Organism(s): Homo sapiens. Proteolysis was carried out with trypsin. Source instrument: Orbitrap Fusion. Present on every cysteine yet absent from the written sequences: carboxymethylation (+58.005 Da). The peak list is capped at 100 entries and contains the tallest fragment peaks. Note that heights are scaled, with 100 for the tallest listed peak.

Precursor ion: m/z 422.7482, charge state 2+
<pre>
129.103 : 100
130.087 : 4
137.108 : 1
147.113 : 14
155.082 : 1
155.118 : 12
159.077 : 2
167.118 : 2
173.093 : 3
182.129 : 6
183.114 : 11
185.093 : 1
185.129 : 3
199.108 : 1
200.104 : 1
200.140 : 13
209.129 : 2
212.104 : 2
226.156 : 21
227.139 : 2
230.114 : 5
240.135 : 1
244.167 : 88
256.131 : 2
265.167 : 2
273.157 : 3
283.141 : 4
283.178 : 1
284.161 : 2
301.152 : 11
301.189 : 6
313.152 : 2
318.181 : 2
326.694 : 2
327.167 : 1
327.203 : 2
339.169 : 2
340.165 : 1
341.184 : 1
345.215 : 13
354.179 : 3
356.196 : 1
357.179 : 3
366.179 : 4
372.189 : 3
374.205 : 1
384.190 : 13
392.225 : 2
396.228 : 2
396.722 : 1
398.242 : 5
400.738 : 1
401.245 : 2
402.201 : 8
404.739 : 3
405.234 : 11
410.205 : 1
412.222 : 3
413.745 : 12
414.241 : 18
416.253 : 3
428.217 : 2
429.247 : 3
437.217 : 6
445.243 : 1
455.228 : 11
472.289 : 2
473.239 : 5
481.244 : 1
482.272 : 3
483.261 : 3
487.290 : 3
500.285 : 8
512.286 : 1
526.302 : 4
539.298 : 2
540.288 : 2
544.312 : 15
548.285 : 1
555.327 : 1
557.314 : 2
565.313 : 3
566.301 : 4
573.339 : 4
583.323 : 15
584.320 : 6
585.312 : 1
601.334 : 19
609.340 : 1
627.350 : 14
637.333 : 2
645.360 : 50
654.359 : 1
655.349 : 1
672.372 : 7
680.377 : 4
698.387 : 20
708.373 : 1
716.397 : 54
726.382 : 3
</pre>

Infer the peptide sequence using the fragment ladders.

Given a precursor m/z of 422.7482 and a charge of 2+, the neutral mass equals 843.482 Da.

Beginning at water plus a proton (19.018), read the y ions from the C-terminus:
y1 147.113: +128.095 = K
y2 244.167: +97.054 = P
y3 345.215: +101.048 = T
y4 416.253: +71.038 = A
y5 487.290: +71.037 = A
y6 544.312: +57.022 = G
y7 645.360: +101.048 = T
y8 716.397: +71.037 = A
Step from the final y ion to the whole peptide (MH+): 128.09 = K

b ions, from the N-terminus, starting at a proton (1.007):
b2 200.140: +199.133 = possibly A + K (order not shown)
b3 301.189: +101.049 = T
b 429.247: +128.058 = possibly Q, or A + G (order not shown)
b 500.285: +71.038 = A
b 601.334: +101.049 = T
b 698.387: +97.053 = P
Last b -> MH+ - H2O (whole peptide): 128.09 = K

Matched peptide: KATGAATPK. Calculated mass: 843.481 Da.

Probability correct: 0.99
Identified fragments: {"y1-H2O": 129.10, "y1-NH3": 130.09, "y1": 147.11, "internal-AT-H2O": 155.08, "internal-TG": 159.08, "internal-AT": 173.09, "b2-H2O": 182.13, "b2-NH3": 183.11, "internal-TP": 199.11, "internal-GAA": 200.10, "b2": 200.14, "internal-ATG-H2O": 212.10, "y2-H2O": 226.16, "y2-NH3": 227.14, "internal-ATG": 230.11, "y2": 244.17, "b3-H2O": 283.18, "b3-NH3": 284.16, "internal-ATGA": 301.15, "b3": 301.19, "y3-H2O": 327.20, "b4-NH3": 341.18, "y3": 345.22, "y4-H2O": 398.24, "b5-NH3": 412.22, "precursor-H2O(2+)": 413.75, "precursor-NH3(2+)": 414.24, "y4": 416.25, "b5": 429.25, "a6": 472.29, "b6-H2O": 482.27, "b6-NH3": 483.26, "y5": 487.29, "b6": 500.29, "y6-H2O": 526.30, "y6": 544.31, "a7": 573.34, "b7-H2O": 583.32, "b7": 601.33, "y7-H2O": 627.35, "y7": 645.36, "b8-H2O": 680.38, "b8": 698.39, "y8": 716.40}